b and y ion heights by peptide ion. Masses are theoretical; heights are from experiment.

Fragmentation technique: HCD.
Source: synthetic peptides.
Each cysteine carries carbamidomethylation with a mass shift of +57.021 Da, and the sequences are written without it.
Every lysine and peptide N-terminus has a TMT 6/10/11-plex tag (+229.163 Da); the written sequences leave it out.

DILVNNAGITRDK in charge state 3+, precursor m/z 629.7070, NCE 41
324.206 40 y3 2+
345.197 999 b1
374.729 50 y4 2+
376.276 679 y1
458.281 599 b2
459.782 40 y6 2+
491.303 300 y2
495.301 40 y7 2+
552.322 40 y8 2+
571.365 779 b3
609.344 110 y9 2+
647.404 20 y3
658.878 130 y10 2+
670.434 350 b4
698.909 40 b11 2+
715.420 150 y11 2+
748.451 30 y4
756.423 80 b12 2+
771.962 140 y12 2+
784.477 230 b5
898.520 70 b6
918.557 70 y6
969.557 40 b7
989.594 40 y7
1026.578 90 b8
1103.637 40 y8
1139.662 10 b9
1217.680 80 y9
1316.748 40 y10
1429.832 10 y11

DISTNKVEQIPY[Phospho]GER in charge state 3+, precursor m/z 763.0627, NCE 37
175.119 689 y1
345.197 579 b1
361.183 80 y3
458.281 200 b2
559.335 480 b6 2+
608.869 360 b7 2+
646.361 60 b4
673.390 719 b8 2+
701.265 919 y5
737.419 999 b9 2+
760.404 70 b5
764.392 70 y10 2+
793.961 639 b10 2+
814.349 210 y6
821.414 40 y11 2+
871.937 50 y12 2+
915.453 120 y13 2+
971.995 180 y14 2+
1057.035 170 b14 2+
1071.451 100 y8
1170.519 100 y9

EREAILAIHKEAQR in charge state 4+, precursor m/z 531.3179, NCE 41
175.119 999 y1
258.161 200 b2 2+
303.178 44 y2
322.682 133 b3 2+
358.200 200 b4 2+
359.213 89 b1
374.215 222 y3
414.742 155 b5 2+
430.761 111 y5 2+
471.285 222 b6 2+
499.291 289 y6 2+
503.257 178 y4
506.803 488 b7 2+
515.314 67 b2
540.671 89 b10 3+
555.833 178 y7 2+
563.345 289 b8 2+
583.686 178 b11 3+
588.686 67 y13 3+
591.351 422 y8 2+
607.365 178 b12 3+
631.875 89 b9 2+
644.357 67 b3
647.893 311 y9 2+
650.051 311 b13 3+
704.435 89 y10 2+
739.954 89 y11 2+
804.475 44 y12 2+
828.478 67 b5
941.562 67 b6
1012.599 111 b7
1125.683 67 b8

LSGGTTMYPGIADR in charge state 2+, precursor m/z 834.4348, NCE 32
175.119 999 y1
290.146 50 y2
343.254 659 b1
361.183 80 y3
430.286 250 b2
474.267 20 y4
487.308 80 b3
531.289 40 y5
544.329 90 b4
628.341 350 y6
645.377 90 b5
746.425 210 b6
791.405 140 y7
877.465 390 b7
922.445 80 y8
1023.493 90 y9
1040.528 450 b8
1124.541 30 y10
1181.562 60 y11
1194.603 70 b10
1238.583 120 y12
1325.615 290 y13
1493.751 110 b13